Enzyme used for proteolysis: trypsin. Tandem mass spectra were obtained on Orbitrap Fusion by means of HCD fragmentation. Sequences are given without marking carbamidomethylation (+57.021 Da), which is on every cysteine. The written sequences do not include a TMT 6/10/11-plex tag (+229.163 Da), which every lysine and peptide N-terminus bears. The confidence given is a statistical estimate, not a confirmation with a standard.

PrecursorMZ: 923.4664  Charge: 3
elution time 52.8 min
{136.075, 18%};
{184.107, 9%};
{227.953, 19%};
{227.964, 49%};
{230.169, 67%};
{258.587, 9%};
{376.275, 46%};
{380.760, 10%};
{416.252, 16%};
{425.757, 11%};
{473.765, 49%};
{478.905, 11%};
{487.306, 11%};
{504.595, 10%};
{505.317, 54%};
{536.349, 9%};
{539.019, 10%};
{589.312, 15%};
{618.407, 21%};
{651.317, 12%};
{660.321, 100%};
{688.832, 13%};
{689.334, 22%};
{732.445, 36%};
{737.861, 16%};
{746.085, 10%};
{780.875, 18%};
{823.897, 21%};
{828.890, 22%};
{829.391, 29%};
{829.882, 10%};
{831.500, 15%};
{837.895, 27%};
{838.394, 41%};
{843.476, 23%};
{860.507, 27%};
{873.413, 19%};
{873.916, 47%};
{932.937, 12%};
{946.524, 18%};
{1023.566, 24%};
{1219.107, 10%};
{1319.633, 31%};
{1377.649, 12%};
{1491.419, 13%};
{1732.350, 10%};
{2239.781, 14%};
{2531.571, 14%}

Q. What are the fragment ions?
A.
* 376.275 = y1 +K
* 505.317 = y2 +E
* 618.407 = y3 +L
* 732.445 = y4 +N
* 860.507 = y5 +Q
* 1023.566 = y6 +Y
* 831.500 = b3 +EKD
* 416.252 = b3^2+
* 946.524 = b4 +D
* 473.765 = b4^2+
* 1319.633 = b7 +EED
* 660.321 = b7^2+
* 688.832 = b8^2+ +G
* 780.875 = b10^2+ +PS
* 837.895 = b11^2+ +N
* 873.413 = b12^2+ +A
* 487.306 = y2-H2O
* 843.476 = y5-NH3
* 651.317 = b7-H2O^2+
* 828.890 = b11-H2O^2+
* 136.075 = Imm-Y
* 230.169 = cleaved tag
* 829.391 = b11-H2O^2+ isotope
* 838.394 = b11^2+ isotope

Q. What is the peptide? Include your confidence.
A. EKDDEEDGPSNAYQNLEK 0.99

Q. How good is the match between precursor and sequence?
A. The computed m/z is 923.4658; the error is therefore +0.6 ppm.

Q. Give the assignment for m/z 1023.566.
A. Assignment for m/z 1023.566: y6, i.e. the last 6 residues (YQNLEK), charge 1+.

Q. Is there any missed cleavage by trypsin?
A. 1 missed: after K2.